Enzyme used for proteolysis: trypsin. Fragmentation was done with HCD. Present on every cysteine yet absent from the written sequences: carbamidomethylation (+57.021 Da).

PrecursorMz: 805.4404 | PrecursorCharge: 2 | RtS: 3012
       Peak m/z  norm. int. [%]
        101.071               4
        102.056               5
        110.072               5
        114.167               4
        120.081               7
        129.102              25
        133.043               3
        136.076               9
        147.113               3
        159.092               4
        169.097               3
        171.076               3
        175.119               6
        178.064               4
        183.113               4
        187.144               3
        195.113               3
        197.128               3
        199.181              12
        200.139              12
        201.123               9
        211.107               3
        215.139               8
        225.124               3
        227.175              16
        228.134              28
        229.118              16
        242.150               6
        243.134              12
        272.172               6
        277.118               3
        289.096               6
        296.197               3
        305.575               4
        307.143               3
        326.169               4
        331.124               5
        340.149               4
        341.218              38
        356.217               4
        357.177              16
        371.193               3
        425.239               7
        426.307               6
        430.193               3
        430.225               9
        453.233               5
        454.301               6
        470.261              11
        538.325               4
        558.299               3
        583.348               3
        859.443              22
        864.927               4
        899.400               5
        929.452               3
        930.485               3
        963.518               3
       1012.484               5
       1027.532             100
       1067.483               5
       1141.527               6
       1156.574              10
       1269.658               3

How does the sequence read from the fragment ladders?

The 2+ precursor at m/z 805.4404 corresponds to a neutral mass of 1608.866 Da.

The y series is read from the C-terminus and starts from water plus a proton (19.018):
y1 175.119: +156.101 = R
y2 272.172: +97.053 = P
y? 558.299: +286.127 = unidentified residues
y? 859.443: +301.144 = unidentified residues
y? 930.485: +71.042 = A
y? 1027.532: +97.047 = P
y? 1156.574: +129.042 = E
y? 1269.658: +113.084 = L/I
MH+ exceeds the last y ion by 340.22, corresponding to unidentified residues

b ladder (N-terminus first), start = proton (1.007):
b2 227.175: +226.168 = a mass that would fit L/I + L/I
b3 341.218: +114.043 = N
b4 454.301: +113.083 = L/I
b5 583.348: +129.047 = E

Sequence with mass gaps: {226.168}NLEPA{301.144}{286.127}PR. Any L could be I.

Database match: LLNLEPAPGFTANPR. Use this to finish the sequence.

226.168 Da is LL, whose residues add up to 226.168.
301.144 Da is PGF, whose residues add up to 301.143.
286.127 Da is TAN, whose residues add up to 286.128.
Total: 1608.862 Da calculated, 1608.866 Da from the precursor.

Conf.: 99%
Ion assignments: {"102.056": "immonium E", "120.081": "immonium F", "169.097": "internal PA", "175.119": "y(1)", "199.181": "a(2)", "200.139": "internal LN-CO", "215.139": "internal LE-CO", "225.124": "internal LE-H2O", "227.175": "b(2)", "228.134": "internal LN", "243.134": "internal LE", "272.172": "y(2)", "341.218": "b(3)", "357.177": "internal NLE", "426.307": "a(4)", "430.225": "y(8) 2+", "454.301": "b(4)", "470.261": "internal LNLE", "558.299": "y(5)", "583.348": "b(5)", "859.443": "y(8)", "930.485": "y(9)", "1027.532": "y(10)", "1156.574": "y(11)", "1269.658": "y(12)"}